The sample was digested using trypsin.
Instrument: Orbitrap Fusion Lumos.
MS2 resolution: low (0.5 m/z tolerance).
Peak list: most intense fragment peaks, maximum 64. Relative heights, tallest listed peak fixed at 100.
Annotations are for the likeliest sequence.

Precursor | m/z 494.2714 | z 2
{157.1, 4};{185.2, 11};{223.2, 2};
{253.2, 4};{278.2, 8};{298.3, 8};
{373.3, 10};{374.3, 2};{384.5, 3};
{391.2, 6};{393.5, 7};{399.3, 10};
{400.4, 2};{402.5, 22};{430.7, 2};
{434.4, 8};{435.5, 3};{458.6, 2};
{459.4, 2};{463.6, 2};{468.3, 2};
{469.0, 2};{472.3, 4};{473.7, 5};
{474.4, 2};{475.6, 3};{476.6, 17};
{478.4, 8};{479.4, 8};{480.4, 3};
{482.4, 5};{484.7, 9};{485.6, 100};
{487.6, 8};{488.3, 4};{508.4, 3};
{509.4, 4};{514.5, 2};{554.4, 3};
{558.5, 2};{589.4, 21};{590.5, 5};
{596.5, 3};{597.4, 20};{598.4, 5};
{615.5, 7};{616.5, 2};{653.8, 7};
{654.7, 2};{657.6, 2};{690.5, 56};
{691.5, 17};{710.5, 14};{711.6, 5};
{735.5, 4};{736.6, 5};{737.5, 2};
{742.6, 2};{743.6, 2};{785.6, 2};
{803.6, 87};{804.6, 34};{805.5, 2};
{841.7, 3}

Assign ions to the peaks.
485.6 is precursor-18(2+) | 803.6 is y7 | 690.5 is y6 | 804.6 is y7+i | 402.5 is y7(2+) | 589.4 is y5 | 597.4 is b6-18 | 691.5 is y6+i | 185.2 is b2 | 373.3 is y3 | 399.3 is b4 | 298.3 is b3 | 615.5 is b6 | 590.5 is y5+i | 598.4 is b6-18+i | 482.4 is b5-18 | 841.7 is b8 | 374.3 is y3+i | 400.4 is b4+i | 616.5 is b6+i

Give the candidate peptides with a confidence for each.
  ALLTTDPEK | 99%

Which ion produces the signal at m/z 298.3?
The signal at m/z 298.3 is annotated b3: the first 3 residues (ALL), charge 1+.

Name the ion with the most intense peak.
m/z 485.6 is due to precursor-18(2+), that is, the whole peptide after loss of water.

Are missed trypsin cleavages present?
No missed sites.

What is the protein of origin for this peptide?
Carbonic anhydrase (SELMODRAFT_102513, D8RVH2), residues 108 to 116; it is shared, with other genes numbering 1.